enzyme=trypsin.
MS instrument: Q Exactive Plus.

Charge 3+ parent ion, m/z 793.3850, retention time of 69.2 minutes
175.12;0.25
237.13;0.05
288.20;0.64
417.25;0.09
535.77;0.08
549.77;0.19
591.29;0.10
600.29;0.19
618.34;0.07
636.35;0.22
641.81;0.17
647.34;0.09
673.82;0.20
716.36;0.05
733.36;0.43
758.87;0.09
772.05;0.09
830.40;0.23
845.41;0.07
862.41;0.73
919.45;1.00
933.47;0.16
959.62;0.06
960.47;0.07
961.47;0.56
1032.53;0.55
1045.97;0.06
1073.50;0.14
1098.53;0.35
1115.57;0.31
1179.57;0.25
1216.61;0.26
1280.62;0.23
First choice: LGQYRN(+0.98)EVHTM(+15.99)LGQSTEEIR
Confidence in the match: fairly confident, 95%
Runners-up: nothing close
Mods: deamidation on N6 and oxidation on M11
Molecular formula: C99H160N30O36S
Precursor error: -0.0 ppm
Bonds covered: 13 of 19
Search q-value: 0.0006
Neutral mass: 2377.133 Da
Ions assigned:
175.12;0.25 (y1)
237.13;0.05 (int VH)
288.20;0.64 (y2)
417.25;0.09 (y3)
535.77;0.08 (unassigned)
549.77;0.19 (b9^2)
591.29;0.10 (b10-H2O^2)
600.29;0.19 (b10^2)
618.34;0.07 (b5)
636.35;0.22 (unassigned)
641.81;0.17 (unassigned)
647.34;0.09 (y5)
673.82;0.20 (b11^2)
716.36;0.05 (y6-H2O)
733.36;0.43 (b6)
758.87;0.09 (b13^2)
772.05;0.09 (precursor-CH4SO^3)
830.40;0.23 (unassigned)
845.41;0.07 (y7-NH3)
862.41;0.73 (b7)
919.45;1.00 (y8)
933.47;0.16 (a8)
959.62;0.06 (unassigned)
960.47;0.07 (unassigned)
961.47;0.56 (b8)
1032.53;0.55 (y9)
1045.97;0.06 (b18^2)
1073.50;0.14 (unassigned)
1098.53;0.35 (b9)
1115.57;0.31 (y10-CH4SO)
1179.57;0.25 (y10)
1216.61;0.26 (y11-CH4SO)
1280.62;0.23 (y11)